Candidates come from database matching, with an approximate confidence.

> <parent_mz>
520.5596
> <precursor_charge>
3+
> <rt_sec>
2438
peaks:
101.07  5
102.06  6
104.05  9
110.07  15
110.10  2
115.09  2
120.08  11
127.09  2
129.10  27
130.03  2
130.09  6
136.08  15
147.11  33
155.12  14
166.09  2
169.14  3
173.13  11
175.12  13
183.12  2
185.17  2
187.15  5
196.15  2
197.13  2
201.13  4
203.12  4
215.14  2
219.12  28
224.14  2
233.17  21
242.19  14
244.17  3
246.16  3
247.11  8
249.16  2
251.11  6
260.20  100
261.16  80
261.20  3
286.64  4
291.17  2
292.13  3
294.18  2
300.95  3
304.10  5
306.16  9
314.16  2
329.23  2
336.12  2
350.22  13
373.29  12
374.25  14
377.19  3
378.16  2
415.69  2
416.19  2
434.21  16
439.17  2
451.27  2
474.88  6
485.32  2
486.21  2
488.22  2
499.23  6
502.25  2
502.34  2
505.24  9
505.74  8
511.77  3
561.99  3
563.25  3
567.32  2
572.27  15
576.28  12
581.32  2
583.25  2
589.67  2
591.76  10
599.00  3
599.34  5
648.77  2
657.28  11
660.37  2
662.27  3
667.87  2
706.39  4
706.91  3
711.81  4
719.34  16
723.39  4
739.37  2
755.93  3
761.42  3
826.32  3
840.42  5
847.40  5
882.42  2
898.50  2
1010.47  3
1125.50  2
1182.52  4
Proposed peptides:
  M[+15.9949]VMGDYQFHEMR - near certain
PTMs: oxidation on M1; Mass error: +13.0 ppm; Explained intensity: 30%; Cleavages seen: 9 of 11; Neutral mass: 1558.657 Da
Fragment matches:
- 101.07: imm. Q
- 102.06: imm. E
- 104.05: imm. M
- 110.07: imm. H
- 120.08: imm. F
- 136.08: imm. Y
- 175.12: y1+
- 183.12: b2-CH4SO+
- 219.12: a2+
- 247.11: b2+
- 286.64: y4++
- 304.10: MGD internal
- 306.16: y2+
- 314.16: b3-CH4SO+
- 336.12: GDY internal
- 378.16: b3+
- 415.69: y6-NH3++
- 486.21: b5-CH4SO+
- 499.23: parent-CH4SO+++
- 505.74: y7++
- 563.25: y8++
- 572.27: y4+
- 583.25: y9-NH3++
- 591.76: y9++
- 648.77: y10-NH3++
- 657.28: y10++
- 719.34: y5+
- 847.40: y6+
- 1010.47: y7+
- 1125.50: y8+
- 1182.52: y9+
Looks chimeric with: SLTGDYLSGK (2+), giving y1+ 147.11, b2+ 201.13, y3+ 291.17, y5+ 567.32, y7+ 739.37, y8+ 840.42

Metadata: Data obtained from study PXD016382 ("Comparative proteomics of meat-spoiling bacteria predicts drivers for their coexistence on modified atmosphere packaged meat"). Proteolytic enzyme: trypsin. How were the spectra acquired? On Q Exactive HF-X, using HCD.